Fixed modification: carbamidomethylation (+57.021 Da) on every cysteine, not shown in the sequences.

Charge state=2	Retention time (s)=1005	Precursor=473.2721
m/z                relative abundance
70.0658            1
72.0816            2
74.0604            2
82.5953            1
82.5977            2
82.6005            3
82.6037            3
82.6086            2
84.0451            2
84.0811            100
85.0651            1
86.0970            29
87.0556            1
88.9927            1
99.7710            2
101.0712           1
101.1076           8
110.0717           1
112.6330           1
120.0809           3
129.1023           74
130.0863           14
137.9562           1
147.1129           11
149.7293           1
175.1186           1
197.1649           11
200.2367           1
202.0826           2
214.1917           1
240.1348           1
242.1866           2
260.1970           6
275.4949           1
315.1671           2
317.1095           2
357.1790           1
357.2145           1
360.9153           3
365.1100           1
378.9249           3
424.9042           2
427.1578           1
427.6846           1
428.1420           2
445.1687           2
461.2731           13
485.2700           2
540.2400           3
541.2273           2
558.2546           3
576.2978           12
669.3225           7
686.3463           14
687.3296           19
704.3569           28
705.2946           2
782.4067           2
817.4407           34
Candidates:
1) KIQDSNLK, 99%
PTMs: none
Formula: C40H72N12O14
Calculated mass: 944.5291 Da
Precursor mass error: +0.6 ppm
Explained intensity: 85%
Bonds covered: 6 of 7
Labelled peaks:
y1 +K: 147.11
y2 +L: 260.20
y4 +SN: 461.27
y5 +D: 576.30
y6 +Q: 704.36
y7 +I: 817.44
b2 +KI: 242.19
b4 +QD: 485.27
b6 +SN: 686.35
y1-H2O: 129.10
y1-NH3: 130.09
y3-NH3: 357.21
y6-NH3: 687.33
b6-NH3: 669.32
b7-NH3: 782.41
a1: 101.11
a2: 214.19
internal SN: 202.08
internal SNL: 315.17
internal DSN: 317.11
internal IQD: 357.18
internal QDSN: 445.17
imm Q-NH3: 84.05
imm K-NH3: 84.08
imm L/I: 86.10
imm N: 87.06
imm Q: 101.07

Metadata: Sample species: Schistosoma mansoni. The sample: material: esophageal fragment; time: adult, 45 days after mouse infection. Proteins were subjected to digestion with trypsin.